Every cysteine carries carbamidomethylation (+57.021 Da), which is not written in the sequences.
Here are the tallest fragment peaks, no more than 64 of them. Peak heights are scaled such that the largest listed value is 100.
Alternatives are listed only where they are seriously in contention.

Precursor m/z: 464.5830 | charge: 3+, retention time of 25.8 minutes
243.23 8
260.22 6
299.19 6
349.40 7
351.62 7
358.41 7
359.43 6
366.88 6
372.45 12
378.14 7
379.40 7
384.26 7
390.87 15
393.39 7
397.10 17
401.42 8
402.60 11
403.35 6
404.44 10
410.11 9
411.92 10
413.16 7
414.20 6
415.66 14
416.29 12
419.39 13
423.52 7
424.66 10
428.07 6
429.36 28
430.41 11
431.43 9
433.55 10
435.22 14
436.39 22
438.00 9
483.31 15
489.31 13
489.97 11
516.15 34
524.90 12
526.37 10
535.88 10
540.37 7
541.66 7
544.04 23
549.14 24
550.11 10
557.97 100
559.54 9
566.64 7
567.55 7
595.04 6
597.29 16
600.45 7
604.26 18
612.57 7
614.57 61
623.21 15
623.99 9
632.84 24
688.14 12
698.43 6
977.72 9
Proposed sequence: QGGTRPPTAEHLK 0.99
Modifications: none | Theoretical neutral mass: 1390.7317 Da | Error: -3.3 ppm | Species: Drosophila melanogaster | Measured neutral mass: 1390.727 Da
Assigned peaks:
260.22 → y2
397.10 → y3
424.66 → b9-H2O++
433.55 → b9++
489.31 → b10-H2O++
516.15 → y9-H2O++ or y9-NH3++
524.90 → y9++
526.37 → y4
557.97 → b11-H2O++
597.29 → y5 or b6
604.26 → y11++
614.57 → b12-H2O++
623.21 → b12++ or y12-H2O++
632.84 → y12++
698.43 → y6

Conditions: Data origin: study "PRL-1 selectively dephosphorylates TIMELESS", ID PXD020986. The origin of the sample is Drosophila melanogaster. Recorded for this sample: strain: S2; material: cells, immunoprecipitated gel band. Digestion protease: trypsin. Instrument: LTQ Orbitrap Elite (fragmentation by CID). Fragment m/z values are accurate only to about 0.5.